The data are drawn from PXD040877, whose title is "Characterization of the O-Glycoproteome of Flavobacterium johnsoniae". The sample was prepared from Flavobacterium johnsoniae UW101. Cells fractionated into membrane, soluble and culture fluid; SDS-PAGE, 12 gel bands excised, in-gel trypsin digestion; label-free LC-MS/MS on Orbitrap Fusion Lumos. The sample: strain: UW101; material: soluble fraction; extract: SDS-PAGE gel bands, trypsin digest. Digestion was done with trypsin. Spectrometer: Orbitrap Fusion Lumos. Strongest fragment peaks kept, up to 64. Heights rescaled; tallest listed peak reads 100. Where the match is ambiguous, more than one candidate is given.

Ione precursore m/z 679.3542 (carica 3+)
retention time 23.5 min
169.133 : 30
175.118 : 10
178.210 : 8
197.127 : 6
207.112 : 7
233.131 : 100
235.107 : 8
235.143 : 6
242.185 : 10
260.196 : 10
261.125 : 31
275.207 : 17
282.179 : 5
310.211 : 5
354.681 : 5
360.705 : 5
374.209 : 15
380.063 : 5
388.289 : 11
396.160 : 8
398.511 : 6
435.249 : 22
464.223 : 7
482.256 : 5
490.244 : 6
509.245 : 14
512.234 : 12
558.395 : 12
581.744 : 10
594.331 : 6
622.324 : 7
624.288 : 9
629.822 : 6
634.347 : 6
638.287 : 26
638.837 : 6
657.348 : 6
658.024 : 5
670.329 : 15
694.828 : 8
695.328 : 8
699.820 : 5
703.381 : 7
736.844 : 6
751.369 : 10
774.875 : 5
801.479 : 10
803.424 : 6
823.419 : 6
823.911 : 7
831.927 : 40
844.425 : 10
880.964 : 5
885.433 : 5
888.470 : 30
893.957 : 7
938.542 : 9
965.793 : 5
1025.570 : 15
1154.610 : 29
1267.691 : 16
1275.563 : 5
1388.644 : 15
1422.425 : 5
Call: M[+15.9949]IIGSNHIESHNEGLLKK
Certainty: high, 99%
Elemental formula: C87H146N26O28S
Calculated monoisotopic mass: 2035.0521 Da
Error: -5.5 ppm
Bonds covered: 11 of 17
From protein: Xylose isomerase domain protein TIM barrel (Fjoh_4214, A5FC43)
Measured neutral mass: 2035.041 Da
Stretches of unproven order: M1-I2, S5-H7, N12-E13, G14-L15
Peaks accounted for:
* 197.127 = b2-CH4SO+
* 233.131 = a2+
* 242.185 = int(LK)
* 261.125 = b2+
* 275.207 = y2+
* 310.211 = b3-CH4SO+
* 374.209 = b3+
* 388.289 = y3+
* 396.160 = int(GSNH)
* 558.395 = y5+
* 634.347 = y11++
* 658.024 = precursor-CH4SO+++
* 801.479 = y7+
* 803.424 = y14++
* 823.419 = y15-NH3++
* 831.927 = y15++
* 888.470 = y16++
* 938.542 = y8+
* 1025.570 = y9+
* 1154.610 = y10+
* 1267.691 = y11+